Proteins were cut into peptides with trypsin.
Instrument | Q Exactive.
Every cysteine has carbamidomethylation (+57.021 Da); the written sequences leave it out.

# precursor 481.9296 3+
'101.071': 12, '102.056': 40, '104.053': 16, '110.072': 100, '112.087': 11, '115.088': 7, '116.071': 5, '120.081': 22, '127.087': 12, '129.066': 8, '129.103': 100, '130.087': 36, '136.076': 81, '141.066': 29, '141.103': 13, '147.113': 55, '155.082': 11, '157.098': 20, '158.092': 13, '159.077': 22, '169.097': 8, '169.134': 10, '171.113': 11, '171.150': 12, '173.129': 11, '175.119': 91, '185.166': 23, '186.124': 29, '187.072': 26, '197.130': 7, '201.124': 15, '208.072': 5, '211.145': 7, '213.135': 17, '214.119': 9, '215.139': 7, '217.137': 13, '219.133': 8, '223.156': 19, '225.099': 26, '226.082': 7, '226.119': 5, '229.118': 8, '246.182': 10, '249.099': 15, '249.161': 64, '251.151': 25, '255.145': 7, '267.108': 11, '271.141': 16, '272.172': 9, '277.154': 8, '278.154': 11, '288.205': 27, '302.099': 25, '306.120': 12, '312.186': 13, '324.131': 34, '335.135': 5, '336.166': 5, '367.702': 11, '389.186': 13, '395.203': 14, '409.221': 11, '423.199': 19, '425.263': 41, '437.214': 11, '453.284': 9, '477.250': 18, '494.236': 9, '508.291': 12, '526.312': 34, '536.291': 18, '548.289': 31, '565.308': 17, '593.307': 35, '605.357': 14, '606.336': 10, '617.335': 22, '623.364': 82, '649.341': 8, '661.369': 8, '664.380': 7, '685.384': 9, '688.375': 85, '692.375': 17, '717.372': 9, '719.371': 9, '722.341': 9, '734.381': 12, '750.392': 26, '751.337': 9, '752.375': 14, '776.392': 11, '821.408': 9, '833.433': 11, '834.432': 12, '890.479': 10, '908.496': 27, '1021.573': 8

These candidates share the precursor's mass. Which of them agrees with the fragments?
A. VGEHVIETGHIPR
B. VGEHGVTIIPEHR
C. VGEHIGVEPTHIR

Candidate C. How many b and y ions match? 5 for A, 4 for B and 15 for C.

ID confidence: 0.99
Fragment matches: immonium E (102.056) | immonium H (110.072) | immonium R-NH3 (112.087) | a2 (129.103) | b2 (157.098) | y1-NH3 (158.092) | y1 (175.119) | y3^2 (213.135) | y4-NH3^2 (255.145) | y2 (288.205) | int GEH-H2O (306.120) | y5^2 (312.186) | int GEH (324.131) | int PTH (336.166) | y6-H2O^2 (367.702) | a4 (395.203) | b4 (423.199) | y3 (425.263) | int GEHI (437.214) | a5 (508.291) | y4 (526.312) | b5 (536.291) | a6 (565.308) | b6 (593.307) | y5-H2O (605.357) | y5-NH3 (606.336) | y5 (623.364) | a7 (664.380) | b7 (692.375) | b8 (821.408) | y8-H2O (890.479) | y8 (908.496) | y9 (1021.573)